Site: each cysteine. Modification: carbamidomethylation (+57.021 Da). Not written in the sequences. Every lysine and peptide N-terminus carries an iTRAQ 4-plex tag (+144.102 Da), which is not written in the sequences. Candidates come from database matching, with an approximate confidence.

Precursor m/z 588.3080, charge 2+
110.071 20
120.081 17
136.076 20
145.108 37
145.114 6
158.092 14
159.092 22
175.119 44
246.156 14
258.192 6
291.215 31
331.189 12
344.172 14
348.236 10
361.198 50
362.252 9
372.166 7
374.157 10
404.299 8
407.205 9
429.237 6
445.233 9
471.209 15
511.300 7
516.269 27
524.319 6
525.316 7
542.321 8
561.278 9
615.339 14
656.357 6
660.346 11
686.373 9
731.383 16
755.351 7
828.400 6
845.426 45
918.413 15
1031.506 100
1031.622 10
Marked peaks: 361.198 = y2 | 845.426 = y7 | 175.119 = y1 | 145.108 = intact tag | 516.269 = b3 | 159.092 = imm(W) | 731.383 = y6 | 158.092 = y1-17 | 344.172 = y2-17 | 615.339 = b4 | 331.189 = b1 | 660.346 = y5 | 686.373 = b5 | 561.278 = y4 | 445.233 = b2 | 828.400 = y7-17
Putative peptide: WNAVAEWR, 0.99
Calculated mass: 1174.6005 Da; Error: +0.8 ppm; Matched intensity: 49%; Cleavages seen: 7 of 7; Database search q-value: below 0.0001; Protein match: Thioredoxin domain-containing protein 3 (Nme8, Q715T0); Residues: 523-530; Organism: Mus musculus; Order not fixed by the main ion series: none

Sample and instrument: The sample under study is from Mus musculus. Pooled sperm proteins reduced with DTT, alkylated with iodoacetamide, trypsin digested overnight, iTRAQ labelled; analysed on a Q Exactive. The sample: material: sperm; itraq mix: Cmtm4 knockout and wild type. Cleaved with trypsin. Instrument used: Q Exactive.